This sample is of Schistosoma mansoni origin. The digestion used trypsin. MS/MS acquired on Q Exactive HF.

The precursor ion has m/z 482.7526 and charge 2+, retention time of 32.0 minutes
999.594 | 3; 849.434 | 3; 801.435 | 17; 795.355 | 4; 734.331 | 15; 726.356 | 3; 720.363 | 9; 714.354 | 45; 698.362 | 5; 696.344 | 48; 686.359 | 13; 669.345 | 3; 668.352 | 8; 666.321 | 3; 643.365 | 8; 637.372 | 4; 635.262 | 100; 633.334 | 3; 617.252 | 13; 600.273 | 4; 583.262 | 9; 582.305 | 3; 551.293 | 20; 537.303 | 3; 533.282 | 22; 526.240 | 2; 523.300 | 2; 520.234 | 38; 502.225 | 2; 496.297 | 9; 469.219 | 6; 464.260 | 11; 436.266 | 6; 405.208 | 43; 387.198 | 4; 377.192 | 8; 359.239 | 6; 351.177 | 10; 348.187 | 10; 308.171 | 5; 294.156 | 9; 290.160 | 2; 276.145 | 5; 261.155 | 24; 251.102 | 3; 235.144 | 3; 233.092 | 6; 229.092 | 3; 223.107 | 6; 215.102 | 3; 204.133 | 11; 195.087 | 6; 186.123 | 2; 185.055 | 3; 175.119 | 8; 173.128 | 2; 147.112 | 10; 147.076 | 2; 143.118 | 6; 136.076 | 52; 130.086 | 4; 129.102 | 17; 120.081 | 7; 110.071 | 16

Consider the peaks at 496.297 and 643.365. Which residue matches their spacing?
The match is phenylalanine (F): gap 147.068, residue mass 147.068.

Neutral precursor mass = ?
First m/z − 1.00728, then × 2: 963.491 Da.

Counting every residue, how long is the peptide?
Residue count: 8.

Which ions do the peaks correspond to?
[(175.119, "y1 +R"), (359.239, "y3 +AI"), (496.297, "y4 +H"), (643.365, "y5 +F"), (801.435, "y7 +SA"), (251.102, "b2 +YS"), (233.092, "b2-H2O"), (223.107, "a2"), (110.071, "immonium H"), (120.081, "immonium F"), (136.076, "immonium Y")]

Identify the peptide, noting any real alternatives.
  YSAFHAIR (99%)
Likely co-fragmented peptide: GVHGLSYVDDGSGGK (3+), giving y1 147.112, y2 204.133, y3 261.155, b3 294.156, y4 348.187, b4 351.177, y5 405.208, b5 464.260, y6 520.234, b6 551.293, y7 635.262, b7 714.354, y8 734.331